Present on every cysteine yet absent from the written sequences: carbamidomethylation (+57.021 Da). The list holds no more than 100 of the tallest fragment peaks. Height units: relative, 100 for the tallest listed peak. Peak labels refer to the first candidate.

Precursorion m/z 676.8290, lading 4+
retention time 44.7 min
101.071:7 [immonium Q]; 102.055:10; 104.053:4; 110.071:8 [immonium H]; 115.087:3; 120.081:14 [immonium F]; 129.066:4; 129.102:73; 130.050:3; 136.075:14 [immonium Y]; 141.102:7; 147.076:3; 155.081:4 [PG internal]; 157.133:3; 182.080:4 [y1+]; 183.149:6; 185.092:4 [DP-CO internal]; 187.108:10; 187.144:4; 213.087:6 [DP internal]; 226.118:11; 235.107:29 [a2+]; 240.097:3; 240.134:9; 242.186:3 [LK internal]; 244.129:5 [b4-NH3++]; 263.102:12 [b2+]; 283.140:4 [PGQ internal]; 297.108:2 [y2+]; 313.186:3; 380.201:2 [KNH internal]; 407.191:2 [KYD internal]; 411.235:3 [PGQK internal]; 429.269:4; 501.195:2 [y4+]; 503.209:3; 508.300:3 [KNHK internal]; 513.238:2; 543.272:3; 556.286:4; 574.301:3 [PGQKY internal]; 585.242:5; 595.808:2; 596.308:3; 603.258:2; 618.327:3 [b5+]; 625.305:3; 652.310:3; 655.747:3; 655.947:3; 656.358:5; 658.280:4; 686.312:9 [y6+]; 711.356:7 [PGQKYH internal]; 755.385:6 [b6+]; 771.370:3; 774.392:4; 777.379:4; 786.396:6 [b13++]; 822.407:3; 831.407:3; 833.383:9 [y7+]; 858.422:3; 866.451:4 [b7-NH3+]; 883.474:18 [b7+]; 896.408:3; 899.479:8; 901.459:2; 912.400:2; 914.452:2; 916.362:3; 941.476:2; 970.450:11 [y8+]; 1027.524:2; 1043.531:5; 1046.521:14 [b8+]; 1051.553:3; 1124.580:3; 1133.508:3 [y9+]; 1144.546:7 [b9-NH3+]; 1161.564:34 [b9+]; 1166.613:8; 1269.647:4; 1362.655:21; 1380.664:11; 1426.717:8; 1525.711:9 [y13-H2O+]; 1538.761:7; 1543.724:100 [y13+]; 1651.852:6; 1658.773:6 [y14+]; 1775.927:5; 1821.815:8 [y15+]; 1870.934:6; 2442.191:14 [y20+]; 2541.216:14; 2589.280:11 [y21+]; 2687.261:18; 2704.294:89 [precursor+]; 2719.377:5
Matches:
1. DFLKNHKYDPGQKYHFGKFGDY, high, 99%
Formula: C128H174N32O34; Error: -0.0 ppm; Explained intensity: 57%; Protein: Gastricsin (Pgc, Q9D7R7); Precursor neutral mass: 2703.287 Da

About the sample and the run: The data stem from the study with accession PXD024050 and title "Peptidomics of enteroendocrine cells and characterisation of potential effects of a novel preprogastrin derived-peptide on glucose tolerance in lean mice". Sample from Mus musculus. No digest: the peptides were measured without adding a protease. Data were collected on Q Exactive.